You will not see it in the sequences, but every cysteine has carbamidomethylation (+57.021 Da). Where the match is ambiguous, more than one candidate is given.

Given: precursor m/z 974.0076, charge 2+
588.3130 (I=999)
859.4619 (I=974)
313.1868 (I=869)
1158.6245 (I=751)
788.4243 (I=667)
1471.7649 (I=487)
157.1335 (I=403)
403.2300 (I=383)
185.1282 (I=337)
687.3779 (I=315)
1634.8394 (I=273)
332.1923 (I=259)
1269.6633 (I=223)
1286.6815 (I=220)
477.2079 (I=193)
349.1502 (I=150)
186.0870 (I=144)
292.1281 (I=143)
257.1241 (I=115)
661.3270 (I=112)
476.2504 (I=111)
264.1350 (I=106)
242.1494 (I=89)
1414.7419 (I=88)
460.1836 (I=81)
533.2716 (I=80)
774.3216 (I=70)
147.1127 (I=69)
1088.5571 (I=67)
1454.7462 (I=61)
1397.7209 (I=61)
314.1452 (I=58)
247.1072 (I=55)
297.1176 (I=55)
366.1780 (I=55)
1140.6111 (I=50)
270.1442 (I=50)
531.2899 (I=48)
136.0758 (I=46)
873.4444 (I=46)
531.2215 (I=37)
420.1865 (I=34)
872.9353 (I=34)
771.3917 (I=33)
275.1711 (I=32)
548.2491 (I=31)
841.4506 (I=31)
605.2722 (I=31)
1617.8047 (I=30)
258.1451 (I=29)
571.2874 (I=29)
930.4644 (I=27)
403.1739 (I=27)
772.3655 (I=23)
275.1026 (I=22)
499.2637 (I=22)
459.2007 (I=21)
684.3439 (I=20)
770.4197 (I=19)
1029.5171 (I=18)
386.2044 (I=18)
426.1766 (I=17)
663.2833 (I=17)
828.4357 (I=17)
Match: AIQYGQQWLATVGQAGQK (near certain, 99%)
Modifications: none
Formula: C87H135N25O26
Theoretical neutral mass: 1946.0010 Da
Precursor mass error: -0.2 ppm
Intensity explained: 93%
Organism: Nitrososphaera viennensis
Precursor neutral mass: 1946.001 Da
Order taken from the database: A1-I2, W8-L9
Annotated peaks:
588.3130 (I=999) [y_6]
859.4619 (I=974) [y_9]
313.1868 (I=869) [b_3]
1158.6245 (I=751) [y_11]
788.4243 (I=667) [y_8]
1471.7649 (I=487) [y_14]
157.1335 (I=403) [a_2]
403.2300 (I=383) [y_4]
185.1282 (I=337) [b_2]
687.3779 (I=315) [y_7]
1634.8394 (I=273) [y_15]
332.1923 (I=259) [y_3]
1269.6633 (I=223) [y_12-NH3]
1286.6815 (I=220) [y_12]
477.2079 (I=193) [internal QYGQ]
349.1502 (I=150) [internal QYG]
186.0870 (I=144) [internal GQ]
292.1281 (I=143) [internal QY]
257.1241 (I=115) [internal QQ]
661.3270 (I=112) [b_6]
476.2504 (I=111) [b_4]
264.1350 (I=106) [internal QY-CO]
242.1494 (I=89) [internal IQ]
1414.7419 (I=88) [y_13]
460.1836 (I=81) [?]
533.2716 (I=80) [b_5]
774.3216 (I=70) [?]
147.1127 (I=69) [y_1]
1088.5571 (I=67) [b_9]
1454.7462 (I=61) [y_14-NH3]
1397.7209 (I=61) [y_13-NH3]
314.1452 (I=58) [internal GQQ]
247.1072 (I=55) [?]
297.1176 (I=55) [?]
366.1780 (I=55) [?]
1140.6111 (I=50) [y_11-H2O]
270.1442 (I=50) [?]
531.2899 (I=48) [y_5]
136.0758 (I=46) [immonium Y]
873.4444 (I=46) [y_16-H2O++ isotope]
531.2215 (I=37) [?]
420.1865 (I=34) [?]
872.9353 (I=34) [y_16-H2O++]
771.3917 (I=33) [?]
275.1711 (I=32) [y_2]
548.2491 (I=31) [?]
841.4506 (I=31) [y_9-H2O]
605.2722 (I=31) [?]
1617.8047 (I=30) [y_15-NH3]
258.1451 (I=29) [y_2-NH3]
571.2874 (I=29) [y_6-NH3]
930.4644 (I=27) [?]
403.1739 (I=27) [?]
772.3655 (I=23) [b_7-NH3]
275.1026 (I=22) [?]
499.2637 (I=22) [internal QWLA]
459.2007 (I=21) [?]
684.3439 (I=20) [?]
770.4197 (I=19) [y_8-H2O]
1029.5171 (I=18) [?]
386.2044 (I=18) [y_4-NH3]
426.1766 (I=17) [?]
663.2833 (I=17) [?]
828.4357 (I=17) [?]

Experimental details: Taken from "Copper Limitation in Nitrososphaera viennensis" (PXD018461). In terms of species, the sample is from Nitrososphaera viennensis EN76. Sample details: strain: EN76; material: cells; treatment: copper limitation (TETA chelator); time: 13 days; extract: TRIzol protein extract. Peptides were generated by digestion with trypsin. Mass spectrometer: Q Exactive Plus. Processing: isotope clusters collapsed and converted to charge 1; other peaks left as measured.